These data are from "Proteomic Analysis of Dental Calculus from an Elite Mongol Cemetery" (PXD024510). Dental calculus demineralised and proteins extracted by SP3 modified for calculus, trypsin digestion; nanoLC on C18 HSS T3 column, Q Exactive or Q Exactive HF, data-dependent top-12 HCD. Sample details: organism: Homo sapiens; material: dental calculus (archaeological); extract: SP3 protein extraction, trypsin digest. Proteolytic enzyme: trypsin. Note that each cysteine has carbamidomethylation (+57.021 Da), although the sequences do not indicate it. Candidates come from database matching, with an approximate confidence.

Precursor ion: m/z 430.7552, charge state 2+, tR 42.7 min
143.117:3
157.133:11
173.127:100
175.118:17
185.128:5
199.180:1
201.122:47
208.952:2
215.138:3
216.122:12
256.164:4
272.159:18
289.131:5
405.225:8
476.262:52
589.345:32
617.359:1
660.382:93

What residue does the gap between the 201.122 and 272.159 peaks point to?
The observed gap, 71.037, agrees with the residue mass of alanine (A), 71.037.

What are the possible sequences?
  SLAIAVMR	0.98

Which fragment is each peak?
157.13 [internal LA-CO], 173.13 [a2], 175.12 [y1], 185.13 [internal LA], 201.12 [b2], 256.16 [internal AIA], 272.16 [b3], 289.13 [y2-NH3], 405.23 [y3], 476.26 [y4], 589.35 [y5], 660.38 [y6]

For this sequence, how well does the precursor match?
With a calculated m/z of 430.7548, the error comes to +1.0 ppm.

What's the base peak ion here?
The peak at m/z 173.127 is assigned to a2, which represents the first 2 residues (SL), charge 1+, minus CO.

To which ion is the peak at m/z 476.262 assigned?
The m/z 476.262 peak is y4, meaning the last 4 residues (AVMR), charge 1+.